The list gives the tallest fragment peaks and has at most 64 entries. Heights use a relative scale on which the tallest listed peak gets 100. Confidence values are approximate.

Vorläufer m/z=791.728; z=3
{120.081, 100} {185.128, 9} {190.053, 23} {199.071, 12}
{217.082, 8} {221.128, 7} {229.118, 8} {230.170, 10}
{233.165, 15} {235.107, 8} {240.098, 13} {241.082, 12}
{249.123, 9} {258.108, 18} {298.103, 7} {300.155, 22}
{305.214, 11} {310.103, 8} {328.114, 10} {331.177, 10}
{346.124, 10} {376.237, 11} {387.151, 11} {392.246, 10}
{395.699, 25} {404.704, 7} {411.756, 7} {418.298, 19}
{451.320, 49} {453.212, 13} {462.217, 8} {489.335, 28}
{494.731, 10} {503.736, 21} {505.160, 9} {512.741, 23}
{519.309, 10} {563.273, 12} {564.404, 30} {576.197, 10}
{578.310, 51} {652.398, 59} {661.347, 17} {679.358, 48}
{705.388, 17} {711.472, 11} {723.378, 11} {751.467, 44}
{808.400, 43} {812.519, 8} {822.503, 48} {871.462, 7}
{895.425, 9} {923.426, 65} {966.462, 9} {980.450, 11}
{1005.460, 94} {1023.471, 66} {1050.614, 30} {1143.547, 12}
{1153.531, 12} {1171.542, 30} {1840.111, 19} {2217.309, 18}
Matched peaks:
ion	m/z
y1 +K(+304.21)	451.320
y2 +I	564.404
y3 +F	711.472
y4 +T	812.519
b1 +(+42.01)-M(+15.99)	190.053
b4 +EGE	505.160
b5 +A	576.197
imm(F)	120.081
cleaved tag	305.214
Hits: {"(+42.01)-M(+15.99)EGEAVEAIVEESETFIK(+304.21)": "highly likely"}
Mods: acetylation on the N-terminus, oxidation on M1 and a TMTpro tag on K18
Chemical formula: C97[13C]7H166N20[15N]2O38S
Bond coverage: 7 of 17
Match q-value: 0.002
Protein match: Transcriptional repressor CTCF (Ctcf, Q61164)
Position in protein: 1-18
Species: Mus musculus
Stretches of unproven order: E2-E4, V6-E14

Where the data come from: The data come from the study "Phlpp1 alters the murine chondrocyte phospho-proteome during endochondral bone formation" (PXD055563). The sample is from Mus musculus. Sample conditions: material: chondrocytes; extract: total protein (unenriched); fraction: 06. Digest: trypsin. Data acquired on Orbitrap Fusion Lumos.